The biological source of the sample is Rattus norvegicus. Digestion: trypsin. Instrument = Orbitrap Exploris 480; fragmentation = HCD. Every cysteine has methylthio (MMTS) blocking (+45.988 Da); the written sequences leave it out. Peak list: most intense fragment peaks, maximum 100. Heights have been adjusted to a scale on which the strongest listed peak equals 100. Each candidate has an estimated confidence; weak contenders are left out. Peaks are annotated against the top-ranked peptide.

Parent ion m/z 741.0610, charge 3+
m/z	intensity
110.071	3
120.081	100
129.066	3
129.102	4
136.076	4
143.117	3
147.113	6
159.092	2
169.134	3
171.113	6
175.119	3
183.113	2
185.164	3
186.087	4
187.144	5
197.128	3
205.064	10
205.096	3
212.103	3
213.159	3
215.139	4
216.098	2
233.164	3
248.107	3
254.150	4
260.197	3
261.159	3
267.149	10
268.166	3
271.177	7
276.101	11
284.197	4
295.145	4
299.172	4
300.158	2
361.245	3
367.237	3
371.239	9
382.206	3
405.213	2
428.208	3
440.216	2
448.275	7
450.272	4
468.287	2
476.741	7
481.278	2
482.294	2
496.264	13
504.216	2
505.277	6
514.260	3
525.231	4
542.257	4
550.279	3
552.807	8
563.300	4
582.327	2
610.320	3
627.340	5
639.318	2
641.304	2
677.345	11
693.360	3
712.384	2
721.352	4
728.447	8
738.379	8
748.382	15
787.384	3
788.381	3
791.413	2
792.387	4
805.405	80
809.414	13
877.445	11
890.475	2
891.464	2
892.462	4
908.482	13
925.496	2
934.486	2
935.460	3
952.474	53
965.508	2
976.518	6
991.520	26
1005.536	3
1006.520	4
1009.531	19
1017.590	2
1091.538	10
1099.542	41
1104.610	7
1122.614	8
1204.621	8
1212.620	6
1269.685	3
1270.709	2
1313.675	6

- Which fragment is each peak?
  147.113 y(1) +K; 260.197 y(2) +L; 361.245 y(3) +T; 448.275 y(4) +S; 563.300 y(5) +D; 677.345 y(6) +N; 748.382 y(7) +A; 805.405 y(8) +G; 952.474 y(9) +F; 476.741 y(9)++; 1099.542 y(10) +F; 550.279 y(10)++; 1212.620 y(11) +I; 1313.675 y(12) +T; 129.066 b(2) +GA; 186.087 b(3) +G; 299.172 b(4) +L; 542.257 b(6) +EN; 738.379 b(8) +PV; 809.414 b(9) +A; 908.482 b(10) +V; 1009.531 b(11) +T; 1122.614 b(12) +I; 1269.685 b(13) +F; 129.102 y(1)-H2O; 788.381 y(8)-NH3; 525.231 b(6)-NH3; 721.352 b(8)-NH3; 792.387 b(9)-NH3; 890.475 b(10)-H2O; 891.464 b(10)-NH3; 991.520 b(11)-H2O; 1104.610 b(12)-H2O; 271.177 a(4); 514.260 a(6); 143.117 internal-GL-CO; 169.134 internal-PV-CO; 171.113 internal-GL; 187.144 internal-TI-CO; 197.128 internal-PV; 205.096 internal-FG; 212.103 internal-NP; 215.139 internal-TI; 233.164 internal-IF-CO; 261.159 internal-IF; 267.149 internal-FF-CO; 268.166 internal-PVA; 295.145 internal-FF; 300.158 internal-GLE; 382.206 internal-NPVA; 440.216 internal-ENPV; 120.081 immonium F

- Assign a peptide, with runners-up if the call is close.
  GAGLENPVAVTIFFGANDSTLK
Confidence: high

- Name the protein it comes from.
  Isoamyl acetate-hydrolyzing esterase 1 homolog (Iah1, Q711G3), residues 73 to 94.

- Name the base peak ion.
  Peak m/z 120.081 -> immonium F: the immonium ion of phenylalanine.

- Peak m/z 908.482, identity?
  m/z 908.482 is due to b(10), that is, the first 10 residues (GAGLENPVAV), charge 1+.

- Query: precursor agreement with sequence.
  theoretical_mz=741.0548; error=+8.3 ppm.